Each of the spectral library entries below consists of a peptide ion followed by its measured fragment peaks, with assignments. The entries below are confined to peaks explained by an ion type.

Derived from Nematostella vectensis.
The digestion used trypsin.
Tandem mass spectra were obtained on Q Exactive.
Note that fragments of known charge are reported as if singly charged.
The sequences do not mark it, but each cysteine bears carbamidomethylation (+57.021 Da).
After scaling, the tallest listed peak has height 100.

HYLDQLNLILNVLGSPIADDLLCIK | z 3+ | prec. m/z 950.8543
228.135 6 int(LN)
327.202 5 int(LNV)
341.219 8 int(LNL)
420.229 14 y3+
442.716 7 b7++
533.312 5 y4+
612.346 5 b10++
646.393 6 y5+
657.299 5 b5+
761.408 5 y6+
770.384 7 b6+
876.451 7 y7+
884.425 22 b7+
947.491 20 y8+
997.512 100 b8+
1110.592 82 b9+
1157.628 87 y10+
1223.689 7 b10+
1244.649 28 y11+
1301.688 32 y12+
1337.721 12 b11+
1414.757 5 y13+
1436.789 71 b12+
Chance of being right: 99%